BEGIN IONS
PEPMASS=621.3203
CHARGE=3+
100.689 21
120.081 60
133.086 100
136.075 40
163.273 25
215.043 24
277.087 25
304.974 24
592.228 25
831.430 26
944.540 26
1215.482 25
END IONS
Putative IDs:
1. M[Oxidation]ESDLVQVLLDLLDDK (0.90)
PTMs: oxidation on M1; Monoisotopic mass: 1860.9390 Da; Share of listed intensity explained: 24%; Cleavages seen: 4 of 15; Protein: Phosphoribosylamine--glycine ligase (purD, P12039); Taxon: Bacillus subtilis
Fragment annotation: 831.430 is y(7), 944.540 is y(8), 592.228 is b(5), 277.087 is b(2)

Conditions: Biological source: Bacillus subtilis subsp. subtilis str. 168. Sample conditions: strain: 168. Cleaved with trypsin. The peptides were measured on Q Exactive.